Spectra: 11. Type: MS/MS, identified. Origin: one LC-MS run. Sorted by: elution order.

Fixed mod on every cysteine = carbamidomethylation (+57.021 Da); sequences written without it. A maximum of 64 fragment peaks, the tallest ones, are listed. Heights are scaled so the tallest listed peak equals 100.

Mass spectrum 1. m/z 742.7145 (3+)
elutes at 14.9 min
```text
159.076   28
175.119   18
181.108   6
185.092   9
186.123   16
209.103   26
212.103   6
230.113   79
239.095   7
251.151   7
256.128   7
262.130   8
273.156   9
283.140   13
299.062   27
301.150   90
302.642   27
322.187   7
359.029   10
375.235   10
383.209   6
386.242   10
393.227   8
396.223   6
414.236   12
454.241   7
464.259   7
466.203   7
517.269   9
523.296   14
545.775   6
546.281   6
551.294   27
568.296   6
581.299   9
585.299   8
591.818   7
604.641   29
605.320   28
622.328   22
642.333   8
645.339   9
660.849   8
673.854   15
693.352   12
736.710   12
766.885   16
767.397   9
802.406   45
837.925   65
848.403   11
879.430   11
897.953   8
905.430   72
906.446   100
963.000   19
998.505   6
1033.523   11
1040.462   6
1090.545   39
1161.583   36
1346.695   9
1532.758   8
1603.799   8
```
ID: SAAAIHAAGEGKAGKGNETEVTR isolated at M+1 - 0.99
Elemental formula: C91H153N31O34
Backbone bonds with an ion: 17 of 22
Species: Echinococcus multilocularis
Stretches of unproven order: S1-A2, G9-E10, N17-E18, T19-E20, V21-T22
Assigned peaks: 175.119: y1; 375.235: y3; 605.320: y5; 848.403: y7; 905.430: y8; 1033.523: y9; 517.269: y9++; 1090.545: y10; 545.775: y10++; 1161.583: y11; 581.299: y11++; 645.339: y12++; 1346.695: y13; 673.854: y13++; 1532.758: y15; 766.885: y15++; 1603.799: y16; 802.406: y16++; 837.925: y17++; 906.446: y18++; 963.000: y19++; 998.505: y20++; 159.076: b2; 230.113: b3; 301.150: b4; 414.236: b5; 551.294: b6; 622.328: b7; 879.430: b10; 568.296: b13++; 660.849: b15++; 897.953: y18-NH3++; 212.103: b3-H2O; 283.140: b4-H2O; 396.223: b5-H2O; 273.156: a4; 523.296: a6; 736.710: p-NH3+++; 181.108: int(HA-CO); 186.123: int(GK); 209.103: int(HA); 251.151: int(IH); 322.187: int(AIH); 393.227: int(AAIH); 546.281: y10++ isotope

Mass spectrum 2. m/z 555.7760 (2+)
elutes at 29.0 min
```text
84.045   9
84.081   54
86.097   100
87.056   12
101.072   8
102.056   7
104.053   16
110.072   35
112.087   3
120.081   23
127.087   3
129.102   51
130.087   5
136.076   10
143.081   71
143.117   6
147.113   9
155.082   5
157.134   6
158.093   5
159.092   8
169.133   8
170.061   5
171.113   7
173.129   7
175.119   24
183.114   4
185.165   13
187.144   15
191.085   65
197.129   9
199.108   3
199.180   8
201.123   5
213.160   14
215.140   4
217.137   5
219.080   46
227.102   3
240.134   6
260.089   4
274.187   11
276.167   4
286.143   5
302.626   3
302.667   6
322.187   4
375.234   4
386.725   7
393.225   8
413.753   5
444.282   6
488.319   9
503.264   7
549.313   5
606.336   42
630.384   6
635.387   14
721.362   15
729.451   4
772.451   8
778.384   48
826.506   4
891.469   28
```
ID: SMLGDGGVAFR isolated at M+1 - 0.99
Elemental formula: C47H76N14O15S
Backbone bonds with an ion: 8 of 10
Species: Echinococcus multilocularis
Stretches of unproven order: S1-M2, G7-V8
Assigned peaks: 175.119: y1; 322.187: y2; 393.225: y3; 549.313: y5; 606.336: y6; 721.362: y7; 778.384: y8; 891.469: y9; 219.080: b2; 158.093: y1-NH3; 191.085: a2; 143.117: int(LG-CO); 171.113: int(LG); 86.097: L/I immonium; 104.053: M immonium; 112.087: R-NH3 immonium; 120.081: F immonium

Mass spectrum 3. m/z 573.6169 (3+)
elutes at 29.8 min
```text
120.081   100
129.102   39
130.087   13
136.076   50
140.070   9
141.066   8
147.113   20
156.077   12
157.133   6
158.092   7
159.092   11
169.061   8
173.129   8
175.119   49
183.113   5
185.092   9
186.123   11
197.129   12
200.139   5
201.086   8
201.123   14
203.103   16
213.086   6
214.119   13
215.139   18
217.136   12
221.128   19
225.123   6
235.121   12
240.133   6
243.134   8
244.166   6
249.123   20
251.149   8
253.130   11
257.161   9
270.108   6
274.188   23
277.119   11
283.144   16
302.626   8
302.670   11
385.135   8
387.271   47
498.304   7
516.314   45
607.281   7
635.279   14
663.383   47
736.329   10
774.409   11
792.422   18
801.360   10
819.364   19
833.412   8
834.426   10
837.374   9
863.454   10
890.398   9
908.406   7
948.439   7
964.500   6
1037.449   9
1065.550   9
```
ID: EGTDLHTTAEFEIVR isolated at M+1 - 0.99
Elemental formula: C74H116N20O27
Backbone bonds with an ion: 9 of 14
Species: Echinococcus multilocularis
Stretches of unproven order: E1-H6
Assigned peaks: 175.119: y1; 274.188: y2; 387.271: y3; 516.314: y4; 663.383: y5; 792.422: y6; 863.454: y7; 964.500: y8; 1065.550: y9; 158.092: y1-NH3; 257.161: y2-NH3; 498.304: y4-H2O; 774.409: y6-H2O; 169.061: b2-H2O; 270.108: b3-H2O; 385.135: b4-H2O; 635.279: b6-H2O; 736.329: b7-H2O; 837.374: b8-H2O; 908.406: b9-H2O; 1037.449: b10-H2O; 185.092: int(TT-H2O); 201.086: int(AE); 203.103: int(TT); 215.139: int(EI-CO); 225.123: int(EI-H2O); 243.134: int(EI); 249.123: int(EF-CO); 251.149: int(LH); 277.119: int(EF); 120.081: F immonium

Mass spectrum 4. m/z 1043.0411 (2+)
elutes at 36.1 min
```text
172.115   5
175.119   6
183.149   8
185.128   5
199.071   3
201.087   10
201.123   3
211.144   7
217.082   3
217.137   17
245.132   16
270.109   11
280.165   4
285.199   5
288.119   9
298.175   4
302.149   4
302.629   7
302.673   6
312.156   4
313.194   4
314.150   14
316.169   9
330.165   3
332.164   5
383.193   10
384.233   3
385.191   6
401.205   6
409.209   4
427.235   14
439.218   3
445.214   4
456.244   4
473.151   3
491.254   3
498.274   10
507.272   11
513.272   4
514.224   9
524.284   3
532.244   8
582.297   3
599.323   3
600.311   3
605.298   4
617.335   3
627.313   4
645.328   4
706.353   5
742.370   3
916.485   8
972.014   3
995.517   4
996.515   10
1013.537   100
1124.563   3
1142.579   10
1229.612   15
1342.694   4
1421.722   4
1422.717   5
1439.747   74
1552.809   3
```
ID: MIAESLPLSEPPLTNSGATR isolated at M+1 - 0.99
Elemental formula: C89H150N24O31S
Backbone bonds with an ion: 14 of 19
Species: Echinococcus multilocularis
Stretches of unproven order: M1-I2, P12-L13, S16-T19
Assigned peaks: 175.119: y1; 491.254: y5; 605.298: y6; 706.353: y7; 916.485: y9; 1013.537: y10; 507.272: y10++; 1142.579: y11; 1229.612: y12; 1342.694: y13; 1439.747: y14; 245.132: b2; 316.169: b3; 445.214: b4; 532.244: b5; 645.328: b6; 995.517: y10-H2O; 996.515: y10-NH3; 1124.563: y11-H2O; 1422.717: y14-NH3; 627.313: b6-H2O; 217.137: a2; 617.335: a6; 183.149: int(LP-CO); 185.128: int(IA); 199.071: int(ES-H2O); 201.087: int(AE); 201.123: int(SL); 211.144: int(LP); 217.082: int(ES); 270.109: int(AES-H2O); 280.165: int(SLP-H2O); 288.119: int(AES); 298.175: int(SLP); 312.156: int(ESL-H2O); 330.165: int(ESL); 401.205: int(IAES)

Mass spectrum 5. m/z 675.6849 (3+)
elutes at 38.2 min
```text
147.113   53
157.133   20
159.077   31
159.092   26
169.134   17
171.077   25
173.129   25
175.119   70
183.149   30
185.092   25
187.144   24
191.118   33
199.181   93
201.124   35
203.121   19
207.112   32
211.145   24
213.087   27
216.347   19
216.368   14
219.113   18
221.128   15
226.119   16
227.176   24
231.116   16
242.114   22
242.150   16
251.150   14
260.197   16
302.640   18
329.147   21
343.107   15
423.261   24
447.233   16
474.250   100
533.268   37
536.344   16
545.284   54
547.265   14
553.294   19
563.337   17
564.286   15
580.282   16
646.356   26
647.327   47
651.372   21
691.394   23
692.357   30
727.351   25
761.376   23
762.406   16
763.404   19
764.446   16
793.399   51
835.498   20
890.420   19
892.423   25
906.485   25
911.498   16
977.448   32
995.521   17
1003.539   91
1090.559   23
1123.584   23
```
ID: HLQALQAATLSYFANGYR isolated at M+1 - 0.90
Elemental formula: C92H138N26O26
Backbone bonds with an ion: 8 of 17
Species: Echinococcus multilocularis
Stretches of unproven order: H1-L2, Q3-L5, A7-L10, A14-Y17
Assigned peaks: 175.119: y1; 580.282: y5; 727.351: y6; 890.420: y7; 977.448: y8; 251.150: b2; 563.337: b5; 691.394: b6

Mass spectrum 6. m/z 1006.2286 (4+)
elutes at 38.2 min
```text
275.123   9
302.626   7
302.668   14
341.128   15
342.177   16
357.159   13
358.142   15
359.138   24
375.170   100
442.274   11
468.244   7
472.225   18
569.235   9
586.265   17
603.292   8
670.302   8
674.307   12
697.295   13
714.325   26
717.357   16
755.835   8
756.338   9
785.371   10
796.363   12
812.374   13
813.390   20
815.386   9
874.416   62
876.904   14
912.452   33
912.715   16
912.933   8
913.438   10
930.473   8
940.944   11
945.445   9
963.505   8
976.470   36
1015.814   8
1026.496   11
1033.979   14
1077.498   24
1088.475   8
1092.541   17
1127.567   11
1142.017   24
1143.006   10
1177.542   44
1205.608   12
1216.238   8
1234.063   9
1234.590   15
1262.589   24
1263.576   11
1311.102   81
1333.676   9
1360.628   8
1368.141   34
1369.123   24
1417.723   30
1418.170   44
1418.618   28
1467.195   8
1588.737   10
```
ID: CLTPCTLNQVVNPGLAESDAKELYACGEGRPGTAESR isolated at M+1 - 0.95
Elemental formula: C166H270N50O60S3
Backbone bonds with an ion: 20 of 36
Species: Echinococcus multilocularis
Stretches of unproven order: C1-T3, C5-Q9, A25-E28, G29-R30, P31-R37
Assigned peaks: 717.357: y7; 930.473: y9; 674.307: y13++; 755.835: y14++; 812.374: y15++; 876.904: y16++; 940.944: y17++; 976.470: y18++; 1033.979: y19++; 1077.498: y20++; 1142.017: y21++; 1177.542: y22++; 785.371: y22+++; 1234.063: y23++; 1262.589: y24++; 1311.102: y25++; 874.416: y25+++; 1368.141: y26++; 945.445: y27+++; 1467.195: y28++; 1216.238: y34+++; 375.170: b3; 472.225: b4; 1088.475: b9; 912.452: y9-H2O; 913.438: y9-NH3; 357.159: b3-H2O; 341.128: int(TPC-H2O); 342.177: int(NQV); 359.138: int(TPC); 468.244: int(PGLAE); 586.265: int(PCTLN); 714.325: int(PCTLNQ); 756.338: y14++ isotope

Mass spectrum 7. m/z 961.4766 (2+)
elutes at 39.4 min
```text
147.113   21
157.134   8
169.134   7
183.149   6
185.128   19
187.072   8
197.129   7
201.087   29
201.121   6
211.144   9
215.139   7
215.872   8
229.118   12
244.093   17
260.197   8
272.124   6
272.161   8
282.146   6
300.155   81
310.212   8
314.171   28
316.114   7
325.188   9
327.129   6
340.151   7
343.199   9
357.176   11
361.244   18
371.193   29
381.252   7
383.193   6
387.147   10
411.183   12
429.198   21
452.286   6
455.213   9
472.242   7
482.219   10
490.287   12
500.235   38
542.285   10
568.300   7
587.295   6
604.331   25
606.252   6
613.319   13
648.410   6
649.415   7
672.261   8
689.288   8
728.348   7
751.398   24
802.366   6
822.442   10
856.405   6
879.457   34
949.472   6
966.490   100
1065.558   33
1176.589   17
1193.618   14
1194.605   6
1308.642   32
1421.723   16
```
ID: ADLAELDQVSGAFNETIK isolated at M+1 - 0.90
Elemental formula: C83H133N21O31
Backbone bonds with an ion: 16 of 17
Species: Echinococcus multilocularis
Stretches of unproven order: A1-D2
Assigned peaks: 147.113: y1; 260.197: y2; 361.244: y3; 490.287: y4; 604.331: y5; 751.398: y6; 822.442: y7; 879.457: y8; 966.490: y9; 1065.558: y10; 1193.618: y11; 1308.642: y12; 1421.723: y13; 187.072: b2; 300.155: b3; 371.193: b4; 500.235: b5; 613.319: b6; 728.348: b7; 856.405: b8; 949.472: y9-NH3; 1176.589: y11-NH3; 282.146: b3-H2O; 272.161: a3; 343.199: a4; 472.242: a5; 157.134: int(LA-CO); 185.128: int(LA); 197.129: int(TI-H2O); 201.087: int(AE); 215.139: int(TI); 229.118: int(DL); 244.093: int(DQ); 314.171: int(LAE); 357.176: int(LDQ); 429.198: int(DLAE)

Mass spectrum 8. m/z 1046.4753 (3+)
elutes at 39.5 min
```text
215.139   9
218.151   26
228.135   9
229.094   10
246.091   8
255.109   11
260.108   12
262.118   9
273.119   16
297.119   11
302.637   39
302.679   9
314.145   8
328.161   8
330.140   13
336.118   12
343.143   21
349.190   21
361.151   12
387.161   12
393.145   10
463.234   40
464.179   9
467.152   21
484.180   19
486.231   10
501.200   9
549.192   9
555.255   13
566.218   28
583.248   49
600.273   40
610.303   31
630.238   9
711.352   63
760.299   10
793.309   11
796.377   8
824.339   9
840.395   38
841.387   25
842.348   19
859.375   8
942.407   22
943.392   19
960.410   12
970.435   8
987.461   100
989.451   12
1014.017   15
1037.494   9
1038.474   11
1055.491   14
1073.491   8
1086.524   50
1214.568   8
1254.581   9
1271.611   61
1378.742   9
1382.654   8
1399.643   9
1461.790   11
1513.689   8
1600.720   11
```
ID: NGTNNVCVTIYGDGASNQGQVFETFNMAK isolated at M+1 - 0.98
Elemental formula: C132H202N38O47S2
Backbone bonds with an ion: 21 of 28
Species: Echinococcus multilocularis
Stretches of unproven order: N1-T3, Y11-A15, A28-K29
Assigned peaks: 218.151: y2; 349.190: y3; 463.234: y4; 610.303: y5; 711.352: y6; 840.395: y7; 987.461: y8; 1086.524: y9; 1214.568: y10; 1271.611: y11; 1399.643: y12; 1513.689: y13; 1600.720: y14; 273.119: b3; 387.161: b4; 501.200: b5; 600.273: b6; 760.299: b7; 859.375: b8; 960.410: b9; 1073.491: b10; 970.435: y8-NH3; 1254.581: y11-NH3; 1382.654: y12-NH3; 255.109: b3-H2O; 484.180: b5-NH3; 583.248: b6-NH3; 842.348: b8-NH3; 942.407: b9-H2O; 943.392: b9-NH3; 1055.491: b10-H2O; 215.139: int(TI); 228.135: int(QV); 229.094: int(NN); 246.091: int(NM); 260.108: int(VC); 262.118: int(FN); 314.145: int(QGQ); 328.161: int(NNV); 330.140: int(TNN); 336.118: int(YGD); 343.143: int(CVT-H2O); 361.151: int(CVT)

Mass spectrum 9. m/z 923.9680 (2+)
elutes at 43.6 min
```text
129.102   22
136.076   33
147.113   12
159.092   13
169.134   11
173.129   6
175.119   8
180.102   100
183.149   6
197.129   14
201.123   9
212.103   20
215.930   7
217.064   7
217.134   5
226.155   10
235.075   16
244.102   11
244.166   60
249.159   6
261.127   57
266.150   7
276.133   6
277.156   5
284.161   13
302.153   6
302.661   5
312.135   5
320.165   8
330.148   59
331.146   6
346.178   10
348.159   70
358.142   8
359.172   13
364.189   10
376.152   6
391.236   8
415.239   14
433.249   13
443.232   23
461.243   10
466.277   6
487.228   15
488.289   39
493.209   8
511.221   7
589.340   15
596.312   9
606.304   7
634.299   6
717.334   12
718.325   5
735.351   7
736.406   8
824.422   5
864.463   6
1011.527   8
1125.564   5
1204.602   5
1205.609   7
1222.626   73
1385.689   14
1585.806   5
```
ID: LM(+15.99)SLYPNFQFTPFPK isolated at M+1 - 0.99
Elemental formula: C90H128N18O22S
Backbone bonds with an ion: 13 of 14
Species: Echinococcus multilocularis
Stretches of unproven order: L1-M2
Assigned peaks: 147.113: y1; 244.166: y2; 391.236: y3; 488.289: y4; 589.340: y5; 736.406: y6; 864.463: y7; 1011.527: y8; 1125.564: y9; 1222.626: y10; 1385.689: y11; 1585.806: y13; 261.127: b2; 348.159: b3; 461.243: b4; 129.102: y1-H2O; 226.155: y2-H2O; 1205.609: y10-NH3; 197.129: b2-CH4SO; 284.161: b3-CH4SO; 330.148: b3-H2O; 443.232: b4-H2O; 320.165: a3; 433.249: a4; 173.129: int(SL-CO); 201.123: int(SL); 212.103: int(PN); 217.064: int(M(+15.99)S-H2O); 235.075: int(M(+15.99)S); 249.159: int(LY-CO); 276.133: int(FQ); 277.156: int(LY); 346.178: int(FTP); 359.172: int(PNF); 364.189: int(SLY); 487.228: int(PNFQ); 511.221: int(M(+15.99)SLY); 634.299: int(PNFQF); 735.351: int(PNFQFT); 136.076: Y immonium

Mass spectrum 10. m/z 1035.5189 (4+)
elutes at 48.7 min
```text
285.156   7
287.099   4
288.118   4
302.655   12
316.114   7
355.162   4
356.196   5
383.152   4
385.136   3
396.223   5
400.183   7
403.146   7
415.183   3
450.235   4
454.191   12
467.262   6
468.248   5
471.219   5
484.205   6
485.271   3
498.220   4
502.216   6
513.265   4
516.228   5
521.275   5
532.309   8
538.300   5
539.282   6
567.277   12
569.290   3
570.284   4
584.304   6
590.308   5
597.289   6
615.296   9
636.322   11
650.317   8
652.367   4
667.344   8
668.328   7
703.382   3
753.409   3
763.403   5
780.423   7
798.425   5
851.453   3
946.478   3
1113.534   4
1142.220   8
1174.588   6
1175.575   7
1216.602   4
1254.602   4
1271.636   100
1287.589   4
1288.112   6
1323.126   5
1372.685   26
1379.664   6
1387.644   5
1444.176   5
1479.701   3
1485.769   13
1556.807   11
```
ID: LSAEDVVPALNAALEAGYQHIDCAHLYQNEEAIGNTLK isolated at M+1 - 0.85 / LSAEDVVPALN(+0.98)AALEAGYQHIDCAHLYQNEEAIGNTLK - 0.05
Elemental formula: C180H281N49O61S
Backbone bonds with an ion: 12 of 37
Species: Echinococcus multilocularis
Stretches of unproven order: L1-D5, P8-A12, G17-Q19, H20-L26, Q28-I33, G34-K38
Assigned peaks for the first candidate: 532.309: y5; 1216.602: y11; 1379.664: y12; 1113.534: y19++; 1287.589: y22++; 1323.126: y23++; 1387.644: y24++; 1444.176: y25++; 1479.701: y26++; 1142.220: y31+++; 516.228: b5; 615.296: b6; 498.220: b5-H2O; 597.289: b6-H2O

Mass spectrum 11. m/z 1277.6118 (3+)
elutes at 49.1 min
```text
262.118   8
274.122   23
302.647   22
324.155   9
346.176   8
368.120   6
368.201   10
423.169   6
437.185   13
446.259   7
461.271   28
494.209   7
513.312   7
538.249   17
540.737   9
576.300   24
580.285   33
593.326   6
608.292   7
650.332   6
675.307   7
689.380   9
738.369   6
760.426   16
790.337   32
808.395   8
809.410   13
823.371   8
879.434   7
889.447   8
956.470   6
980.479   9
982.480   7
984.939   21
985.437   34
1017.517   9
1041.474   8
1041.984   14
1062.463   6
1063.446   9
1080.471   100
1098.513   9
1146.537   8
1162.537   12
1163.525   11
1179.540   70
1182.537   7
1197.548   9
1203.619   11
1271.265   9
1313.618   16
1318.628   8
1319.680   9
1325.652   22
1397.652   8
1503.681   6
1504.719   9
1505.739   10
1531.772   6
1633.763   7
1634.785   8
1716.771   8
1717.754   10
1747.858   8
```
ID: NPRPDNEAADVPPEVDHDILESVDSVQEAIDSLNK isolated at M+3 - 0.98
Elemental formula: C161H255N45O63
Backbone bonds with an ion: 18 of 34
Species: Echinococcus multilocularis
Stretches of unproven order: N1-R3, P4-D5, N6-E7, A8-D10, P12-D16, H17-D18, S22-V23, S25-V26, S32-K35
Assigned peaks: 461.271: y4; 576.300: y5; 689.380: y6; 760.426: y7; 889.447: y8; 1017.517: y9; 1203.619: y11; 1318.628: y12; 1504.719: y14; 1633.763: y15; 368.201: b3; 580.285: b5; 823.371: b7; 1080.471: b10; 540.737: b10++; 1179.540: b11; 1716.771: b16; 984.939: b18++; 1041.474: b19++; 1162.537: b21++; 808.395: y15-H2O++; 1062.463: b10-H2O; 1063.446: b10-NH3; 1197.548: b22-NH3++; 1397.652: b26-NH3++; 324.155: int(PPE); 368.120: int(DHD); 538.249: int(PPEVD); 675.307: int(PPEVDH); 985.437: b18++ isotope; 1041.984: b19++ isotope

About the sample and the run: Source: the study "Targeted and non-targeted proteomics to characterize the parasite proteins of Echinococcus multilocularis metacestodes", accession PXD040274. Sample: Echinococcus multilocularis. Recorded for this sample: material: metacestode vesicle tissue; method: nanoLC C18, Q Exactive, data-dependent label-free. Digestion protease: trypsin. Fragmentation: HCD.